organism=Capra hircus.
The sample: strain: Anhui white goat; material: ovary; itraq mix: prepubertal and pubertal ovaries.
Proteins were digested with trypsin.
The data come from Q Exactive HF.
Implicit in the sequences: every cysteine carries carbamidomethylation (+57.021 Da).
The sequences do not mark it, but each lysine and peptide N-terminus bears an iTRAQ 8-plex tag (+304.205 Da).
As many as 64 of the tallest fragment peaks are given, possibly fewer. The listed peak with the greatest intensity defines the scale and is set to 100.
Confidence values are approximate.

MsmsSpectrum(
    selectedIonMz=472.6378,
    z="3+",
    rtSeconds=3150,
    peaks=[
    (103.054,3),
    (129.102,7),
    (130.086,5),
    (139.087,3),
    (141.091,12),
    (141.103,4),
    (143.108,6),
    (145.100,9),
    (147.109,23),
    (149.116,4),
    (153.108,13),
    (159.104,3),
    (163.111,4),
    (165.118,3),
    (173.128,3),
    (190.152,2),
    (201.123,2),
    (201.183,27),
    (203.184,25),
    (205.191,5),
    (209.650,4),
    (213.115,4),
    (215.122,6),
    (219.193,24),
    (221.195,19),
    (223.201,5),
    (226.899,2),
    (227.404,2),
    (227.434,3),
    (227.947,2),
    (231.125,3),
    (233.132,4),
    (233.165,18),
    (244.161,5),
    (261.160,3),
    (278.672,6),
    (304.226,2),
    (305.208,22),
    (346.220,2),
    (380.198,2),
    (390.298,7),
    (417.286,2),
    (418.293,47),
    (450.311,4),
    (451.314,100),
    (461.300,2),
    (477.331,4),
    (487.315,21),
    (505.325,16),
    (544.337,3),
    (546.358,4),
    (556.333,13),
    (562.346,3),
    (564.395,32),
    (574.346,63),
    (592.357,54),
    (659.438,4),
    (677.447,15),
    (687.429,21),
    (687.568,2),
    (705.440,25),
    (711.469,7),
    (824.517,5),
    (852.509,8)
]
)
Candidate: LSSLFIK 80%; alternatively LSSLFLK 20%
Precursor neutral mass: 1414.892 Da
Matched peaks (first sequence):
SL-CO internal: 173.128
SL internal: 201.123
LF-CO internal: 233.165
LF internal: 261.160
cleaved tag: 305.208
a1: 390.298
b1: 418.293
y1: 451.314
a2: 477.331
b2-H2O: 487.315
b2: 505.325
y2: 564.395
b3-H2O: 574.346
b3: 592.357
a4: 677.447
b4-H2O: 687.429
b4: 705.440
y3: 711.469
a5: 824.517
b5: 852.509